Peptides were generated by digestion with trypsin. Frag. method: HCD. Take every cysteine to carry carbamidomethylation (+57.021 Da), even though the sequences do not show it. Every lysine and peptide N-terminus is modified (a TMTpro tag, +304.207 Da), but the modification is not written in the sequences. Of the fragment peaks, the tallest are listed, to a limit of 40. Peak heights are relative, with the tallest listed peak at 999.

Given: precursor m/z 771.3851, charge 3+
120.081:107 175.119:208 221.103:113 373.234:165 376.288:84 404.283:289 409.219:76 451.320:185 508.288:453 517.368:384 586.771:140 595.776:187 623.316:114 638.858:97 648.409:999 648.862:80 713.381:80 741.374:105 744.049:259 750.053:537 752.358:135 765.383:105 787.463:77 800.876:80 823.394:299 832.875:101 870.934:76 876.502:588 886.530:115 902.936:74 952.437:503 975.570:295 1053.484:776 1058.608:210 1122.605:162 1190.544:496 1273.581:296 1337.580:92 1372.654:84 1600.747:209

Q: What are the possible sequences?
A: VIMPMVM[Oxidation]HTEAEDVSFR (0.99)

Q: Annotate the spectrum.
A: {"120.081": "imm F", "175.119": "y1", "376.288": "a1", "404.283": "b1", "409.219": "y3", "508.288": "y4", "517.368": "b2", "586.771": "y10-H2O^2", "595.776": "y10^2", "623.316": "y5", "648.409": "b3", "750.053": "parent-CH4SO^3", "752.358": "y6", "765.383": "parent-H2O^3", "800.876": "y14-CH4SO^2", "823.394": "y7", "832.875": "y14^2", "876.502": "b5", "902.936": "b13^2", "952.437": "y8", "975.570": "b6", "1053.484": "y9", "1058.608": "b7-CH4SO", "1122.605": "b7", "1190.544": "y10", "1273.581": "y11-CH4SO", "1337.580": "y11", "1372.654": "y12-CH4SO", "1600.747": "y14-CH4SO"}

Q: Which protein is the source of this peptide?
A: Neurexin-3 (Nrxn3, Q6P9K9), residues 696 to 712 (shared; other genes: 1).

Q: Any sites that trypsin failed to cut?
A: Missed sites: 0.

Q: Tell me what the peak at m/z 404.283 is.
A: The peak at m/z 404.283 is b1: the first residue (V), charge 1+.

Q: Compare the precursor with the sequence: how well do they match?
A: The m/z calculates to 771.3851, so the error is 0.0 ppm.